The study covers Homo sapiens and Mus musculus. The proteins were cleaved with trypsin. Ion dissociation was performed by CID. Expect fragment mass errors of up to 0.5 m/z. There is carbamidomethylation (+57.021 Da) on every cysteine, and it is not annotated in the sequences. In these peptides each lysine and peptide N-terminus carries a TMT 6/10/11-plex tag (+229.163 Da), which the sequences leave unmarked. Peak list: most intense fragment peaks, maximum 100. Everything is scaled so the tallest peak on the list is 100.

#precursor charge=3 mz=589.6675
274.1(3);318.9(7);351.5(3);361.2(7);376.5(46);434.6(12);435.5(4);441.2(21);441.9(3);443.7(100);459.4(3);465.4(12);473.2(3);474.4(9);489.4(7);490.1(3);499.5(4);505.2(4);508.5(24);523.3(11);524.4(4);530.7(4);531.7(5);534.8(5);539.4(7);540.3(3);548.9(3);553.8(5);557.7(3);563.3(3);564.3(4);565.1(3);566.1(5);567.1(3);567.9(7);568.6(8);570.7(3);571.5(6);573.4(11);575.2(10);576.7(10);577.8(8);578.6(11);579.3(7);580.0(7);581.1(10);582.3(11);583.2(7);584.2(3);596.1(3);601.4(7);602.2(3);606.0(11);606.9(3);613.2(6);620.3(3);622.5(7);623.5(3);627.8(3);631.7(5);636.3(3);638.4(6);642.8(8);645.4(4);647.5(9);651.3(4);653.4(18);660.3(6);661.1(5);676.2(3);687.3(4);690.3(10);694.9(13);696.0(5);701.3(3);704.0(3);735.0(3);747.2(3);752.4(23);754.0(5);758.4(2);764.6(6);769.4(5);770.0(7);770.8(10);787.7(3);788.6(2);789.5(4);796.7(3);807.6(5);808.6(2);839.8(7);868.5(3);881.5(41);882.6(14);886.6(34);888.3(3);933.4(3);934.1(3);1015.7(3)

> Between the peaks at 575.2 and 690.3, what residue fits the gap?
A difference of 115.1 is observed; it matches aspartate (D), residue mass 115.0.

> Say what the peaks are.
y8++ = 443.7, b5 = 881.5, y8 = 886.6, y9++ = 508.5, b4 = 752.4, b3 = 653.4, b5 13C = 882.6, b10-H2O++ = 694.9, y5 = 575.2, y6 = 690.3, y4 = 474.4, b9++ = 647.5, y3 = 361.2, y7 = 789.5, y2 = 274.1

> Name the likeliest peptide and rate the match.
  YFLVEPVDTLSVR	99%

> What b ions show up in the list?
b3, b4, b5 and b9.